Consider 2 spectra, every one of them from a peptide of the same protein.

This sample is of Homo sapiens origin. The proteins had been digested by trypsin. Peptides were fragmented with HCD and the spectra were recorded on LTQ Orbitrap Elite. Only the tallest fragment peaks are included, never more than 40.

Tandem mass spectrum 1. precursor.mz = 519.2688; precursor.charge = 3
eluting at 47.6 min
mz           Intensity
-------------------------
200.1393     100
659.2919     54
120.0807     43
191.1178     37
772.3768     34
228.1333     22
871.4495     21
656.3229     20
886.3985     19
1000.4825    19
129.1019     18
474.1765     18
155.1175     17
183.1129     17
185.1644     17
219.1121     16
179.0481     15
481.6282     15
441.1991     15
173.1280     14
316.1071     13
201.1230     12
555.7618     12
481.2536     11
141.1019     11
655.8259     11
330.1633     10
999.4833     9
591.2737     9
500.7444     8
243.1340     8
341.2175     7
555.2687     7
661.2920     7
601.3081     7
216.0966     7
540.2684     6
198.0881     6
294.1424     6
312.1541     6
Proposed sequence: NIQSLEVIGKGTHC[+57.0215]
Confidence: 99%
Assigned peaks: a2 (200.1393), y6 (659.2919), y7 (772.3768), b2 (228.1333), y8 (871.4495), y12-17^2 (656.3229), y9 (1000.4825), y4 (474.1765), SL-18 internal (183.1129), y1 (179.0481), SL-28 internal (173.1280), y2 (316.1071), SL internal (201.1230), y13^3 (481.2536), y12-18^2 (655.8259), SLE internal (330.1633), y9^2 (500.7444), LE internal (243.1340), QS internal (216.0966), QS-18 internal (198.0881), SLE-18 internal (312.1541)

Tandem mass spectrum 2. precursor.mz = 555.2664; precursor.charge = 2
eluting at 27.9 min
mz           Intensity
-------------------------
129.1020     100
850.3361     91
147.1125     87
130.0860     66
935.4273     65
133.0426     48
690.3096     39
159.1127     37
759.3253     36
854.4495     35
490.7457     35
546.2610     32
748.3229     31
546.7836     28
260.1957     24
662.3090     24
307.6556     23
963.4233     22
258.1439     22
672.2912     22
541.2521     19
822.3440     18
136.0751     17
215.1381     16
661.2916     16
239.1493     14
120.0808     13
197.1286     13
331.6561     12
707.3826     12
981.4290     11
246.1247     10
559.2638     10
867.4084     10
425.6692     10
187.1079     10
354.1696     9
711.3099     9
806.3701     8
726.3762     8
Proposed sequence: ELRC[+57.0215]MC[+57.0215]IK
Confidence: 99%
Assigned peaks: y1-18 (129.1020), b6 (850.3361), y1 (147.1125), y1-17 (130.0860), a7 (935.4273), C(cam) immonium (133.0426), b5 (690.3096), y7^2 (490.7457), prec-18^2 (546.2610), y2 (260.1957), a5 (662.3090), b7 (963.4233), b5-18 (672.2912), b4-18 (541.2521), a6 (822.3440), a2 (215.1381), b4 (559.2638), y6 (867.4084), b6^2 (425.6692), y5 (711.3099)

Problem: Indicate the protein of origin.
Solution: Platelet basic protein (PPBP, P02775).

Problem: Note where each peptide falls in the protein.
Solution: ELRCMCIK (60-67), NIQSLEVIGKGTHC (76-89).

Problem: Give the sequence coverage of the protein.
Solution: 22 of 128 residues; coverage 17%.